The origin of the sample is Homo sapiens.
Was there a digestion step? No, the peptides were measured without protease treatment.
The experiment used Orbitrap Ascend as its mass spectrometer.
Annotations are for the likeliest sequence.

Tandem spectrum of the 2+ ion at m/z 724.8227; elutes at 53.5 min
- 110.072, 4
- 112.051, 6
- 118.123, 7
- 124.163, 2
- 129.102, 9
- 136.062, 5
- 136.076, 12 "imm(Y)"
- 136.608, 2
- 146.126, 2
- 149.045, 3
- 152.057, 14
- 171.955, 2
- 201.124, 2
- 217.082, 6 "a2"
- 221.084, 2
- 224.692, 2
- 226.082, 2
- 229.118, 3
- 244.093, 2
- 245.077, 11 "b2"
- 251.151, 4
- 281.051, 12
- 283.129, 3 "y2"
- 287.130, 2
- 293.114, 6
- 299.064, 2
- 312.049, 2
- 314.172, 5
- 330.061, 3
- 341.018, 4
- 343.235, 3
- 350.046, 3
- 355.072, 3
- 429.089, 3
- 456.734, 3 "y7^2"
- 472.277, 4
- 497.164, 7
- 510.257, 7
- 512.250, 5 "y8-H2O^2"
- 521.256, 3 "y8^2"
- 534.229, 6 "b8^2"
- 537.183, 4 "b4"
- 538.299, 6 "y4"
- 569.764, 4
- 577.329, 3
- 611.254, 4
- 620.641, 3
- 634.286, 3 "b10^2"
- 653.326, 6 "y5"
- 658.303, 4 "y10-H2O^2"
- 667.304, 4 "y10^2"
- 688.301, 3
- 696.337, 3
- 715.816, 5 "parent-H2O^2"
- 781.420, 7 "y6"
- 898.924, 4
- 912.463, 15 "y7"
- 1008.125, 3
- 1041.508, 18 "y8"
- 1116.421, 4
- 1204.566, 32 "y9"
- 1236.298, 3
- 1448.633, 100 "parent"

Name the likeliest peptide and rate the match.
{"DEYEMKDRVTY": 0.99}